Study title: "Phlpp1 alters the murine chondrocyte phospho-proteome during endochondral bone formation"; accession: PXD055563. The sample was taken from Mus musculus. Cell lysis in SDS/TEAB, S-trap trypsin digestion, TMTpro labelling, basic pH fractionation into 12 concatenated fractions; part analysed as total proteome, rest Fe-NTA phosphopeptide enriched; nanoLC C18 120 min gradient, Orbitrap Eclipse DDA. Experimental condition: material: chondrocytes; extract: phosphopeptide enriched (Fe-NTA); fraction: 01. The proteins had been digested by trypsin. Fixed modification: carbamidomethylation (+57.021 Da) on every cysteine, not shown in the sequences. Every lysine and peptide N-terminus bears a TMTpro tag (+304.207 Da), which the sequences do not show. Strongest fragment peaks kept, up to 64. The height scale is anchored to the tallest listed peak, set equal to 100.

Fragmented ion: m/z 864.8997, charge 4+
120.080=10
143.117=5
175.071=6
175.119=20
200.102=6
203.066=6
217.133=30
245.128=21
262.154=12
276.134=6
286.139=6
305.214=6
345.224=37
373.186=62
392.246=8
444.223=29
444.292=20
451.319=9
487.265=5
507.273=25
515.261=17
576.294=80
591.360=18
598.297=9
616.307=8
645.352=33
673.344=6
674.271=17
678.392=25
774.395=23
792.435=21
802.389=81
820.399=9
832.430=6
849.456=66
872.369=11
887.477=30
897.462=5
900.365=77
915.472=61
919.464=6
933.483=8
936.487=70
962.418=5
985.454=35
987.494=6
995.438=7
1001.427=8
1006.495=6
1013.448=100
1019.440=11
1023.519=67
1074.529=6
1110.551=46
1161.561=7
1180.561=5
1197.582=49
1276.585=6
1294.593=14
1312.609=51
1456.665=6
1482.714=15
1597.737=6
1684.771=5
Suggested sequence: SDS(ph)PEIPFQAATGSSDGLDSSSSGNSFVGLR (0.99)
Modified residues: phosphorylation on S3
Formula: C136[13C]7H224N37[15N]2O58P
Mass error: +0.2 ppm
Share of listed intensity explained: 87%
Backbone bonds with an ion: 21 of 30
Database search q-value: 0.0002
Residues the ladder does not order: P4-E5, P7-A10, A11-S14, G17-L18, G29-L30
Annotation:
1013.448,b6
802.389,b5-H3PO4
576.294,b3-H3PO4
900.365,b5
936.487,y9
1023.519,y10
849.456,y8
373.186,int(PFQ)
915.472,b6-H3PO4
1312.609,y13
1197.582,y12
1110.551,y11
345.224,y3
985.454,a6
217.133,int(PF-CO)
444.223,int(PFQA)
507.273,b2
678.392,y6
792.435,y7
245.128,int(PF)
444.292,y4
175.119,y1
591.360,y5
515.261,int(PFQAA)
674.271,b3
1482.714,y15
1294.593,y13-H2O
872.369,a5
120.080,F immonium
392.246,b1
616.307,int(PFQAAT)
995.438,b6-H2O
919.464,y9-NH3
1597.737,y16
673.344,b4-H3PO4
286.139,int(DGL)
203.066,int(SD)
276.134,int(FQ)
1456.665,b10
832.430,y8-NH3
175.071,int(SS)
1006.495,y10-NH3
200.102,int(QA)
305.214,whole tag
1180.561,y12-NH3
1684.771,y17